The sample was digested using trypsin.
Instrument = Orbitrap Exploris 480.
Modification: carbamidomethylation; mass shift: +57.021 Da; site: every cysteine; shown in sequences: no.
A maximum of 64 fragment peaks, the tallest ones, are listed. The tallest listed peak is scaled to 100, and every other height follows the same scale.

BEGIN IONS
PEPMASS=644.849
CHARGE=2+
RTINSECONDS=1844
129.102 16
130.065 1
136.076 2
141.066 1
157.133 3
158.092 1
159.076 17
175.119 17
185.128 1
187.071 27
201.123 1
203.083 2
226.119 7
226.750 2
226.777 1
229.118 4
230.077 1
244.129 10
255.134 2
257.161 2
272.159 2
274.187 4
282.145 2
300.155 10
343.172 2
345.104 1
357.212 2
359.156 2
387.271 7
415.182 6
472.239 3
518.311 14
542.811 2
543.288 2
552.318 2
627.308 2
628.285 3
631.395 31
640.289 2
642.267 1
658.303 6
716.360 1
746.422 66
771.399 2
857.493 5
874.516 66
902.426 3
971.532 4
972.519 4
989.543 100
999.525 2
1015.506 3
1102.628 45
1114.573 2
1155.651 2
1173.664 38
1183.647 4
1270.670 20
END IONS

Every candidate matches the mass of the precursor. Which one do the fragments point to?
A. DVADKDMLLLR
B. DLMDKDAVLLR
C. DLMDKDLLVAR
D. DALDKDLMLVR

Answer D: DALDKDLMLVR.

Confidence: 0.99
Annotated peaks: 989.543 = y8 | 874.516 = y7 | 746.422 = y6 | 1102.628 = y9 | 1173.664 = y10 | 631.395 = y5 | 187.071 = b2 | 159.076 = a2 | 175.119 = y1 | 518.311 = y4 | 244.129 = int. DK | 300.155 = b3 | 387.271 = y3 | 658.303 = b6 | 415.182 = b4 | 857.493 = y7-17 | 274.187 = y2 | 971.532 = y8-18 | 972.519 = y8-17 | 229.118 = int. LD | 902.426 = b8 | 472.239 = int. LDKD | 1015.506 = b9 | 157.133 = int. AL-28 | 640.289 = b6-18 | 542.811 = y9-18^2 | 359.156 = int. DKD | 1114.573 = b10 | 257.161 = y2-17 | 272.159 = a3 | 282.145 = b3-18 | 1155.651 = y10-18 | 357.212 = int. LDK | 158.092 = y1-17 | 185.128 = int. AL | 201.123 = int. LD-28